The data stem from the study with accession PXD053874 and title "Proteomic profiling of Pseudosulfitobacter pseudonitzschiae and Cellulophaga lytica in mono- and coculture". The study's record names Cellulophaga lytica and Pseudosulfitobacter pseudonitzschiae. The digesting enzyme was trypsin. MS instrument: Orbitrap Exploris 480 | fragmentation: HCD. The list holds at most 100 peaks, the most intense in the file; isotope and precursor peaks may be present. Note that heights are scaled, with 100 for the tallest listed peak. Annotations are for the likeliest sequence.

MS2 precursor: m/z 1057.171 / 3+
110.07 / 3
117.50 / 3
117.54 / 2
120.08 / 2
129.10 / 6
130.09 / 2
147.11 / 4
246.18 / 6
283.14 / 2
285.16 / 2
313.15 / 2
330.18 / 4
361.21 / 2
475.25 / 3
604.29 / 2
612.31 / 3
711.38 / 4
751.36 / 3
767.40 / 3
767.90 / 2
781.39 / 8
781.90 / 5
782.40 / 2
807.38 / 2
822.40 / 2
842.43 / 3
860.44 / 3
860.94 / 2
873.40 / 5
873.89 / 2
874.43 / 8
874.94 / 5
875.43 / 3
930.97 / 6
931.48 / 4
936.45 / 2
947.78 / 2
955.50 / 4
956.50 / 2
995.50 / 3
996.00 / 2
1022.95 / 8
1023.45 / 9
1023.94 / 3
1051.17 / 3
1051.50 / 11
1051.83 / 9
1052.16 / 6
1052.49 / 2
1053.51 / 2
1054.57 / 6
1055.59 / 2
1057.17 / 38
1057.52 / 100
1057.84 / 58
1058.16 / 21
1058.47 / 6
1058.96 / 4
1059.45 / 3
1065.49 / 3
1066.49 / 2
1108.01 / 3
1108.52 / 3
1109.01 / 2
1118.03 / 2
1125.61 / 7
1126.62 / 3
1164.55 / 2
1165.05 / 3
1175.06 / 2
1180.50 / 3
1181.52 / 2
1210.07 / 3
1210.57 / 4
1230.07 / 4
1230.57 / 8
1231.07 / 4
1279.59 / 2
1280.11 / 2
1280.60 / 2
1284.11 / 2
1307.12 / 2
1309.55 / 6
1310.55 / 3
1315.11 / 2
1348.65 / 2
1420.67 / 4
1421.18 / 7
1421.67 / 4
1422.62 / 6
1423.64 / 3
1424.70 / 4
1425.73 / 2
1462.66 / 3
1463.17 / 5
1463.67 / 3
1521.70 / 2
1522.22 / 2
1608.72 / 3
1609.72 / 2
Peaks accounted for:
147.11	y1
246.18	y2
361.21	y3
475.25	y4
604.29	y5
751.36	y6
822.40	y7
936.45	y8
1065.49	y9
1180.50	y10
1309.55	y11
1422.62	y12
1608.72	y13
873.40	y14^2+
1022.95	y17^2+
1108.01	y19^2+
1164.55	y20^2+
1230.07	y21^2+
1279.59	y22^2+
1315.11	y23^2+
1420.67	y25^2+
330.18	b3
612.31	b6
711.38	b7
842.43	b8
955.50	b9
1054.57	b10
1125.61	b11
1424.70	b14
781.39	b15^2+
874.43	b16^2+
930.97	b17^2+
995.50	b18^2+
1210.07	b22^2+
1462.66	b26^2+
129.10	y1-H2O
130.09	y1-NH3
313.15	b3-NH3
1051.17	parent-H2O^3+
1051.50	parent-NH3^3+
1057.17	parent^3+
283.14	int(PNA)
285.16	int(NAV)
110.07	imm(H)
120.08	imm(F)
781.90	b15^2+ M+1
782.40	b15^2+ M+2
874.94	b16^2+ M+1
875.43	b16^2+ M+2
931.48	b17^2+ M+1
956.50	b9 M+1
996.00	b18^2+ M+1
1023.45	y17^2+ M+1
1023.94	y17^2+ M+2
1051.83	parent-NH3^3+ M+1
1052.16	parent-NH3^3+ M+2
1052.49	parent-NH3^3+ M+3
1066.49	y9 M+1
1126.62	b11 M+1
1165.05	y20^2+ M+1
1181.52	y10 M+1
1210.57	b22^2+ M+1
1230.57	y21^2+ M+1
1231.07	y21^2+ M+2
1310.55	y11 M+1
1421.18	y25^2+ M+1
1421.67	y25^2+ M+2
1463.17	b26^2+ M+1
1463.67	b26^2+ M+2
1609.72	y13 M+1
Assignment: KSNPNAVMIVAPSDHWIEDENAFENDVK - 0.99
Elemental formula: C138H209N37O47S
Calculated mass: 3168.4822 Da
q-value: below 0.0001
Neutral mass: 3168.491 Da